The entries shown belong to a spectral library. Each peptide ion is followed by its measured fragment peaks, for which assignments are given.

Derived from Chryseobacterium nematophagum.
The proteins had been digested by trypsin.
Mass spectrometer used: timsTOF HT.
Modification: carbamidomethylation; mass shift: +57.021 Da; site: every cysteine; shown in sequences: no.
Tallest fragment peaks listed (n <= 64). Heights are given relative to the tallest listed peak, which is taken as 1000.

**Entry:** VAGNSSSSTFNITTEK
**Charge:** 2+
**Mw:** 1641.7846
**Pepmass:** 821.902
m/z	intensità	assegnazione
330.144	98	internal AGNS
342.180	120	b4
363.151	82	internal SSST
376.162	88
377.209	159	y3
411.220	109
478.252	368	y4
487.273	88
488.244	112
498.230	93	b6-H2O
564.235	89
567.229	152
591.335	157	y5
598.300	86
652.308	82
672.325	101
674.275	95
676.334	123
696.318	96
705.379	249	y6
708.832	95
708.846	83
710.322	88
711.325	101
725.354	95
755.363	128
762.084	105
781.723	144
787.361	85
813.360	106
813.398	361	precursor-NH3++
823.906	160
825.766	85
852.449	364	y7
895.659	85
920.404	100	b10-H2O
935.668	95
935.981	95
953.487	214	y8
953.506	232
1040.513	164	y9
1041.534	94
1053.452	85
1056.530	98
1127.563	471	y10
1165.543	131	b12
1165.558	169
1214.599	355	y11
1215.565	118
1266.614	151	b13
1301.622	101	y12
1301.630	162
1435.658	243
1455.663	212	y14-NH3
1472.691	375	y14
1472.706	326
1507.700	119
1525.692	459	y15-H2O
1543.710	338	y15
1543.750	203
1580.800	142
1606.781	208
1625.766	646
1642.722	1000
ID confidence: high, 99%

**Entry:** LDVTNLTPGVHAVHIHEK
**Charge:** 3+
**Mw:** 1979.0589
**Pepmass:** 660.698
m/z	intensità	assegnazione
229.118	36	b2
328.184	88	b3
411.224	35	b4-H2O
413.214	54	y3
413.220	55
429.233	85	b4
430.193	34	internal DVTN
462.239	23
480.246	24
498.260	23
508.245	39
526.250	25	b5-NH3
526.295	38	y4
543.280	74	b5
617.329	34
639.342	38	b6-NH3
644.326	41
649.351	27
653.853	35	y12-H2O++
654.358	44	y12-NH3++
656.363	42	b6
664.358	27
697.368	25
719.401	87	y13++
719.903	119	y13++ 13C
762.423	54	y6
811.456	31
833.464	58	y7
970.524	160	y8
1069.598	27	y9
1077.566	58
1126.624	55	y10
1127.596	26
1127.606	26
1205.663	27	y11-H2O
1223.667	1000	y11
1280.674	27
1289.698	27
1306.705	62	y12-H2O
1324.715	740	y12
1377.738	22
1405.739	41
1419.784	58	y13-H2O
1439.804	48
1506.791	24
1534.813	31	y14-NH3
1551.842	424	y14
1607.861	27
1617.865	33
1634.861	95	y15-H2O
1634.911	26
1636.872	22
1645.849	25
1652.891	734	y15
1733.950	83	y16-H2O
1751.960	284	y16
1832.952	32
1847.959	68
1863.973	24
1866.987	209	y17
1876.969	31
1944.034	51
1963.051	66
1979.072	84
ID confidence: high, 99%

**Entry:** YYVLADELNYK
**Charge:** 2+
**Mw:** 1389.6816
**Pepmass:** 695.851
m/z	intensità	assegnazione
245.075	37	internal DE
263.135	34
294.462	48
299.140	419	a2
310.169	44
313.196	34
316.113	78	internal ADE
322.138	34
324.192	47
327.134	332	b2
358.166	50
362.172	37
397.208	40
398.176	49
416.192	48
424.226	61
426.197	81	b3
426.210	200
446.175	43
457.196	38
466.298	43
470.296	39
488.327	36
491.756	35
493.300	35
496.729	46
511.261	39
511.296	47
537.297	89	y4
543.318	56
567.286	39
601.332	38
624.676	46
626.286	40
641.357	48
648.344	76
656.319	49
657.383	40
666.339	117	y5
666.354	92
703.358	45
706.310	87
706.374	37
722.014	47
771.930	42
781.372	379	y6
787.375	50
802.379	39
821.964	58
835.369	41
835.385	44	y7-NH3
852.408	704	y7
886.425	57
928.995	124
929.454	42
929.999	131
948.490	58
965.494	928	y8
965.517	122
966.477	73
1064.563	1000	y9
1066.118	40
1066.590	76
1391.721	139
ID confidence: high, 99%

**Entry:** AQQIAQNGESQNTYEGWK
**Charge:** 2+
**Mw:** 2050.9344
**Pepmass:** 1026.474
m/z	intensità	assegnazione
328.162	57	b3
390.214	50	y3
401.252	11
413.247	23
441.250	78	b4
512.281	59	b5
519.254	13	y4
519.260	26
529.307	19
640.341	70	b6
682.315	37	y5
737.357	32	b7-NH3
754.388	59	b7
783.368	21	y6
811.400	14	b8
897.416	34	y7
917.914	18	y16-H2O++
939.437	33
1009.456	15	b10-H2O
1112.507	36	y9
1298.565	55	y11
1412.609	47	y12
1540.661	40	y13
1611.698	14
1611.708	20	y14
1612.705	32	y14 13C
1724.798	15	y15
1837.835	11
1852.859	77	y16
1999.882	11
2015.942	13
2017.892	23
2033.926	175
2035.968	36
2050.025	26
2051.821	11
2051.946	1000	precursor
2052.778	16
2053.106	10
ID confidence: high, 99%